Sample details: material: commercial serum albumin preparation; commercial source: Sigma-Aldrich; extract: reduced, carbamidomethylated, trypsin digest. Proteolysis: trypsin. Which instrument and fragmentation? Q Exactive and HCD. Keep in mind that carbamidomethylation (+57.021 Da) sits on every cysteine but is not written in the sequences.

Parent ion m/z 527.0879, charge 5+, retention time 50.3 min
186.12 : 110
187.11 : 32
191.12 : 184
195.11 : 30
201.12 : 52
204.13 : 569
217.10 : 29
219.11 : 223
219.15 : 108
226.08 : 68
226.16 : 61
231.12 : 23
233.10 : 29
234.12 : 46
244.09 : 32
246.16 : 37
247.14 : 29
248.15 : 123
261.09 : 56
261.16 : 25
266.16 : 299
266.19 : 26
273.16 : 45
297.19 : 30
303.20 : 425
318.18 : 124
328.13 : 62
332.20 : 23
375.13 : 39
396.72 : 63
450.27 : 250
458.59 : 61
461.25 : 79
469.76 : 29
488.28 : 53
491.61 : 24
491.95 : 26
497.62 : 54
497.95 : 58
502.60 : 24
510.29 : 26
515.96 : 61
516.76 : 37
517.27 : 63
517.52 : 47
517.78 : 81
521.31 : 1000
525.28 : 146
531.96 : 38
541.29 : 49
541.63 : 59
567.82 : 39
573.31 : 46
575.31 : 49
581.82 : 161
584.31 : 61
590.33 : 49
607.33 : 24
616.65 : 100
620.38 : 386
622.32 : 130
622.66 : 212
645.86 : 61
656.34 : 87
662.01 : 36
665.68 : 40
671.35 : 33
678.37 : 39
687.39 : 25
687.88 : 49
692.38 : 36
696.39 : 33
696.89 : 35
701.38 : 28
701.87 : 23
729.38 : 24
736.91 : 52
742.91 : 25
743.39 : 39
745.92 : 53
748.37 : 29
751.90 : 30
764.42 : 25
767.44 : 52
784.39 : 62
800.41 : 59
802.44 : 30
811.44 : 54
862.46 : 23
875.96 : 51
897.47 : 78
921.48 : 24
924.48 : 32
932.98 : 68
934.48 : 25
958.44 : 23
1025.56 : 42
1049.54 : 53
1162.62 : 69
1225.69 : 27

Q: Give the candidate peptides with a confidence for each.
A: HKPKATEEQLKTVMENFVAFVGK
Reliability: almost certain, 99%
Other contenders: none in contention

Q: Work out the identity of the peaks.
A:
* 186.12 = y2-H2O
* 187.11 = y2-NH3
* 191.12 = int(AF-CO)
* 201.12 = int(TV)
* 204.13 = y2
* 219.11 = int(AF)
* 219.15 = int(FV-CO)
* 226.08 = int(EN-H2O)
* 226.16 = int(KP)
* 233.10 = int(ME-CO)
* 244.09 = int(EN)
* 246.16 = b4++
* 247.14 = int(FV)
* 248.15 = b2-H2O
* 261.09 = int(ME)
* 261.16 = y5++
* 266.16 = b2
* 273.16 = b5-NH3++
* 297.19 = int(PKA)
* 303.20 = y3
* 318.18 = int(FVA)
* 332.20 = b6++
* 375.13 = int(MEN)
* 396.72 = b7++
* 450.27 = y4
* 461.25 = b8++
* 497.62 = b13+++
* 497.95 = b13+++ M+1
* 516.76 = b9-NH3++
* 521.31 = y5
* 525.28 = b9++
* 541.29 = b14+++
* 541.63 = b14+++ M+1
* 573.31 = b10-NH3++
* 581.82 = b10++
* 584.31 = b15+++
* 620.38 = y6
* 622.32 = b16+++
* 622.66 = b16+++ M+1
* 645.86 = b11++
* 671.35 = y12++
* 687.39 = b12-H2O++
* 696.39 = b12++
* 696.89 = b12++ M+1
* 736.91 = b13-H2O++
* 745.92 = b13++
* 767.44 = y7
* 802.44 = b14-H2O++
* 811.44 = b14++
* 875.96 = b15++
* 921.48 = b8
* 924.48 = b16-NH3++
* 932.98 = b16++
* 1049.54 = b9
* 1162.62 = b10

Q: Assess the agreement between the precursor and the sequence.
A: Theoretical m/z 527.0851; mass error +5.3 ppm.

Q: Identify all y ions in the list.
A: y2, y3, y4, y5, y6, y7 and y12.

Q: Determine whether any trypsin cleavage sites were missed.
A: Count: 2. Location: after K4 and K11.

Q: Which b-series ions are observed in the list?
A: b2, b4, b6, b7, b8, b9, b10, b11, b12, b13, b14, b15 and b16.